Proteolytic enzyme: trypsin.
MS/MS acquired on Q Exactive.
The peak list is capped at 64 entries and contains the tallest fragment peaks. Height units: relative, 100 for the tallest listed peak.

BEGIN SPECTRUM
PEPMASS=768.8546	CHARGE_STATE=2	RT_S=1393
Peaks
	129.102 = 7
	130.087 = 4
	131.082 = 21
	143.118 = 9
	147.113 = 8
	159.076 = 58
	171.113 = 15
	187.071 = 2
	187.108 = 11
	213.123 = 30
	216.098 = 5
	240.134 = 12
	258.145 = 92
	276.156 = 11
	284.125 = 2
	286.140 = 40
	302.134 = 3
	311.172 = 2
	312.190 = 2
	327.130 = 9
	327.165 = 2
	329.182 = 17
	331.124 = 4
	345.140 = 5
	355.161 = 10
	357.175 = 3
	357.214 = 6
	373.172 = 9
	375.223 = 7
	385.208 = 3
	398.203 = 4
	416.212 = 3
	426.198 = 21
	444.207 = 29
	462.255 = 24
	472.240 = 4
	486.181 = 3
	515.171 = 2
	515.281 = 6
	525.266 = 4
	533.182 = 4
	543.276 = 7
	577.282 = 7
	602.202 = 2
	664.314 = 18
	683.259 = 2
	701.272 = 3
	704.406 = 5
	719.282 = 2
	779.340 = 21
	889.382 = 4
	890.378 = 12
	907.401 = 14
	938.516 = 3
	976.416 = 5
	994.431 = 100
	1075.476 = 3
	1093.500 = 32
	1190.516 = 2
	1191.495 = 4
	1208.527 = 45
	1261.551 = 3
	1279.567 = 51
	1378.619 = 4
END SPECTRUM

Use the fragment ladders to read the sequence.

The precursor m/z of 768.8546 at charge 2+ translates to a neutral mass of 1535.695 Da.

y ladder, read from the C-terminal end, beginning with water plus a proton (19.018):
y1 147.113: +128.095 = K
y2 276.156: +129.043 = E
y3 375.223: +99.067 = V
y4 462.255: +87.032 = S
y5 577.282: +115.027 = D
y6 664.314: +87.032 = S
y7 779.340: +115.026 = D
y8 907.401: +128.061 = Q
y9 994.431: +87.030 = S
y10 1093.500: +99.069 = V
y11 1208.527: +115.027 = D
y12 1279.567: +71.040 = A
Going from the last y ion to the whole peptide (MH+): 257.13 = possibly A + W, or E + K, or R + T

The b-ion series, read from the N-terminus, with a start of 1.007 (one proton):
b2 159.076: +158.069 = possibly A + S, or G + T
b3 258.145: +99.069 = V
b4 329.182: +71.037 = A
b5 444.207: +115.025 = D
b6 543.276: +99.069 = V
b? 1261.551: +718.275 = an open gap
MH+ minus water minus the last b ion: 257.14 = possibly E + K, or R + T

Sequence with mass gaps: <158.069>VADVSQDSDSVEK.

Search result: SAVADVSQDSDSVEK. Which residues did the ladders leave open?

Gap 158.069 -> SA (158.069)
Whole peptide: calculated 1535.695 Da, measured 1535.695.

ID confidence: 99%
Annotated peaks:
- y9, 994.431
- b3, 258.145
- b2, 159.076
- y12, 1279.567
- y11, 1208.527
- internal VAD, 286.140
- y10, 1093.500
- b5, 444.207
- y4, 462.255
- b5-H2O, 426.198
- y7, 779.340
- a2, 131.082
- y6, 664.314
- b4, 329.182
- internal AV, 171.113
- y8, 907.401
- b3-H2O, 240.134
- y8-NH3, 890.378
- y2, 276.156
- internal VS, 187.108
- internal AV-CO, 143.118
- internal ADVS, 373.172
- y1, 147.113
- b6, 543.276
- y3, 375.223
- y5, 577.282
- y1-H2O, 129.102
- a6, 515.281
- y3-H2O, 357.214
- internal SQ, 216.098
- y9-H2O, 976.416
- b6-H2O, 525.266
- y11-NH3, 1191.495
- y1-NH3, 130.087
- internal SQD, 331.124
- y8-H2O, 889.382
- a5, 416.212
- internal DVS, 302.134
- internal AVAD, 357.175
- internal VADV, 385.208
- b13, 1261.551
- b4-H2O, 311.172
- internal AD, 187.071
- internal DVS-H2O, 284.125
- y11-H2O, 1190.516